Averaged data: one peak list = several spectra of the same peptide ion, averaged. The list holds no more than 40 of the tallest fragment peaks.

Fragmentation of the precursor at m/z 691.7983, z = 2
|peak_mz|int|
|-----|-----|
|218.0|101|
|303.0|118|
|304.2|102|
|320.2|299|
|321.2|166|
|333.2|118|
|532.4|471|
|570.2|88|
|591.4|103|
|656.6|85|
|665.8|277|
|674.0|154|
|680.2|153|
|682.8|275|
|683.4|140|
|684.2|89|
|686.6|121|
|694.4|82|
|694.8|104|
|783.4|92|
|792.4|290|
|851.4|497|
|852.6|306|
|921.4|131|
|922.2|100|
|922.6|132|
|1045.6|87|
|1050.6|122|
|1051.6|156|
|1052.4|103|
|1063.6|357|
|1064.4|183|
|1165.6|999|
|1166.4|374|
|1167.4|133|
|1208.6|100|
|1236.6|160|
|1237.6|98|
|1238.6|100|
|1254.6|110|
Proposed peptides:
  YRPDMEEEDAK (confident)
Modifications: none
Calculated monoisotopic mass: 1381.5820 Da
Explained intensity: 65%
Residues whose order the peaks leave open: Y1-R2, P3-D4, M5-E6
Fragment ions: 218.0 y2+, 333.2 y3+, 591.4 y5+, 851.4 y7+, 1063.6 y9+, 320.2 b2+, 532.4 b4+, 792.4 b6+, 921.4 b7+, 1050.6 b8+, 1165.6 b9+, 1236.6 b10+, 1208.6 a10+, 682.8 precursor-H2O++, 852.6 y7+ 13C, 1064.4 y9+ 13C, 1166.4 b9+ 13C, 1237.6 b10+ 13C

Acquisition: In terms of species, the sample is from Danio rerio. MS/MS fragmentation: CID. Fragment m/z values are accurate only to about 0.5.